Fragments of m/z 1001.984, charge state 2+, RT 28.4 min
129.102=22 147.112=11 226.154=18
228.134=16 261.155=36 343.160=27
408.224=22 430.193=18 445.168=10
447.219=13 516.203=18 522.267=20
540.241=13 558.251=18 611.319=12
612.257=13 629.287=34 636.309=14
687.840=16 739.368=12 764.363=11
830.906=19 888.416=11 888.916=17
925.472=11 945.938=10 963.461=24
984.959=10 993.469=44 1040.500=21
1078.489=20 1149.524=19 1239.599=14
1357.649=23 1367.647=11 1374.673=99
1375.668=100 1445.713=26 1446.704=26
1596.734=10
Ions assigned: 147.11 [y1 +K]; 261.16 [y2 +N]; 408.22 [y3 +F]; 522.27 [y4 +N]; 636.31 [y5 +N]; 764.36 [y6 +Q]; 963.46 [y8 +AQ]; 1078.49 [y9 +D]; 1149.52 [y10 +A]; 1374.67 [y12 +PK]; 687.84 [y12(2+)]; 1445.71 [y13 +A]; 830.91 [y15(2+) +SQ]; 888.42 [y16(2+) +D]; 228.13 [b2 +LN]; 343.16 [b3 +D]; 430.19 [b4 +S]; 558.25 [b5 +Q]; 629.29 [b6 +A]; 925.47 [b9 +PKA]; 1040.50 [b10 +D]; 1239.60 [b12 +AQ]; 1367.65 [b13 +Q]; 129.10 [y1-H2O]; 1357.65 [y12-NH3]; 540.24 [b5-H2O]; 612.26 [b6-NH3]; 993.47 [prec-NH3(2+)]; 226.15 [internal-PK]; 445.17 [internal-NDSQ]; 888.92 [y16(2+) isotope]; 1375.67 [y12 isotope]
Candidate: LNDSQAPKADAQQNNFNK, near certain, 99%
PTMs: none
Molecular formula: C83H131N27O31
Matched intensity: 88%

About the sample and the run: Enzymatic digestion was performed using trypsin. The technique used to fragment the peptides was HCD.